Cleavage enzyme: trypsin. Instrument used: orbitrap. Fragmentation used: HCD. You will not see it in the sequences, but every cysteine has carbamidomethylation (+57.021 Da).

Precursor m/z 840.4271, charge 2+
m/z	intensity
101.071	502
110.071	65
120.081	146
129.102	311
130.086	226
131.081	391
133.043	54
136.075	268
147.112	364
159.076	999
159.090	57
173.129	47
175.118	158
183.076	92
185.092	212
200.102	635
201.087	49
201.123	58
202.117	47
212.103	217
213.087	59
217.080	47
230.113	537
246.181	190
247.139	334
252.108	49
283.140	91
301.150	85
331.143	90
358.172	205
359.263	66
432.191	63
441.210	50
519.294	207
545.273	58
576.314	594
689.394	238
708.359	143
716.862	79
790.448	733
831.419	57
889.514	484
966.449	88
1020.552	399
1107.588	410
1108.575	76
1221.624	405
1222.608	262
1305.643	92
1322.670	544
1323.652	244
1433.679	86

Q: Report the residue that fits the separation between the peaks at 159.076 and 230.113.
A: It works out to 71.037, which fits alanine (A) (residue mass 71.037).

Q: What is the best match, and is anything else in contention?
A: SAAQTNSMVTLGCLVK
ID confidence: 0.99

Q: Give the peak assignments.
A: 147.112 is y1+, 246.181 is y2+, 359.263 is y3+, 519.294 is y4+, 576.314 is y5+, 689.394 is y6+, 790.448 is y7+, 889.514 is y8+, 1020.552 is y9+, 1107.588 is y10+, 1221.624 is y11+, 1322.670 is y12+, 159.076 is b2+, 230.113 is b3+, 358.172 is b4+, 129.102 is y1-H2O+, 130.086 is y1-NH3+, 1305.643 is y12-NH3+, 716.862 is y13-H2O++, 212.103 is b3-H2O+, 441.210 is b5-H2O+, 131.081 is a2+, 202.117 is a3+, 831.419 is precursor-H2O++, 173.129 is int(VT-CO), 200.102 is int(AQ), 201.123 is int(VT), 283.140 is int(AQT-H2O), 301.150 is int(AQT), 331.143 is int(LGC), 432.191 is int(NSMV), 101.071 is imm. Q, 133.043 is imm. C(cam)

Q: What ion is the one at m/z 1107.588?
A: The peak at m/z 1107.588 comes from y10+, that is, the last 10 residues (SMVTLGCLVK), charge 1+.

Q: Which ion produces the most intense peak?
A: That's b2+ at m/z 159.076, in other words the first 2 residues (SA), charge 1+.

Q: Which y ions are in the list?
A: y1, y2, y3, y4, y5, y6, y7, y8, y9, y10, y11 and y12.